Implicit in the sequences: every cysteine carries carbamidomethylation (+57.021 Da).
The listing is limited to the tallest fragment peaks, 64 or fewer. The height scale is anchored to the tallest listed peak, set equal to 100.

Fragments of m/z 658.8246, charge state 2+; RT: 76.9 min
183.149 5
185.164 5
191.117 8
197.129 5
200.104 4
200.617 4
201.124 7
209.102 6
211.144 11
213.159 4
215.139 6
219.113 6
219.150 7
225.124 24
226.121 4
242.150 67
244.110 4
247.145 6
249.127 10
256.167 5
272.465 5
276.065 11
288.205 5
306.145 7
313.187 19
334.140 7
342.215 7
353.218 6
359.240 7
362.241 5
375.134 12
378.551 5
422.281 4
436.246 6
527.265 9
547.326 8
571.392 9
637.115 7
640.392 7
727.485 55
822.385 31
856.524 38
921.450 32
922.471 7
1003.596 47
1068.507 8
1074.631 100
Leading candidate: KYAALCDVFVM 65%
Measured neutral mass: 1315.635 Da
Assigned peaks:
183.149 5 ?
185.164 5 ?
191.117 8 ?
197.129 5 ?
200.104 4 ?
200.617 4 ?
201.124 7 ?
209.102 6 ?
211.144 11 ?
213.159 4 ?
215.139 6 ?
219.113 6 ?
219.150 7 ?
225.124 24 ?
226.121 4 ?
242.150 67 ?
244.110 4 ?
247.145 6 ?
249.127 10 y2
256.167 5 ?
272.465 5 ?
276.065 11 ?
288.205 5 ?
306.145 7 ?
313.187 19 ?
334.140 7 ?
342.215 7 ?
353.218 6 ?
359.240 7 ?
362.241 5 ?
375.134 12 ?
378.551 5 ?
422.281 4 ?
436.246 6 ?
527.265 9 ?
547.326 8 b5
571.392 9 ?
637.115 7 ?
640.392 7 ?
727.485 55 ?
822.385 31 b7
856.524 38 ?
921.450 32 b8
922.471 7 ?
1003.596 47 ?
1068.507 8 b9
1074.631 100 ?

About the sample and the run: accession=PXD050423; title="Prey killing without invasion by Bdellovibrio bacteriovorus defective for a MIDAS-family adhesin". Experimental condition: organism: Escherichia coli prey with Bdellovibrio bacteriovorus predator; strain: B. bacteriovorus HD100 Δbd0875 on E. coli S17-1; material: empty bdelloplasts enriched by Percoll gradient; genotype: predator deletion of bd0875 (MIDAS adhesin). Proteins were subjected to digestion with trypsin. Tandem mass spectra were obtained on Q Exactive by means of HCD fragmentation.